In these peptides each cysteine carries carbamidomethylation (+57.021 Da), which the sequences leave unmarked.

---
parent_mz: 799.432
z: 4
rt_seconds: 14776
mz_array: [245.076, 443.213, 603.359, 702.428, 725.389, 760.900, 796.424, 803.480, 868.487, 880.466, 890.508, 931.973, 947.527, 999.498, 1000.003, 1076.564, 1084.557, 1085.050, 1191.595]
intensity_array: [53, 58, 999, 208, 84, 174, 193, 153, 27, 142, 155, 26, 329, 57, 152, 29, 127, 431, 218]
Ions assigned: 245.076 [internal DE], 443.213 [b4], 603.359 [y5], 702.428 [y6], 725.389 [b13++], 760.900 [b14++], 796.424 [b15++], 803.480 [y7], 868.487 [b8], 880.466 [y25+++], 890.508 [y8], 947.527 [y9], 1076.564 [y10], 1191.595 [y11]
Assignment: IAEELGVRPQQVEAAVSLLDEGSTVPFIAR
How sure: 90%
Other contenders: n/a
Calculated monoisotopic mass: 3193.6983 Da
Backbone bonds with an ion: 13 of 29
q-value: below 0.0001
Protein: Transcriptional accessory protein (yhgF, Q88R88)
Protein's organism: Pseudomonas putida
Order not shown by the fragments: I1-E4, G6-R8, P9-E13, V16-L19, P26-R30

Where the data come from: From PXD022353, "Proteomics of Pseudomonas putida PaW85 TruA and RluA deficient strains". Material from Pseudomonas putida KT2440 was analysed. Sample conditions: strain: PaW85 (KT2440 isogenic); material: whole cells; genotype: truA deletion; medium: M9 glucose + casamino acids; time: mid-log phase. Enzymatic digestion was performed using trypsin. The instrument used was LTQ Orbitrap XL.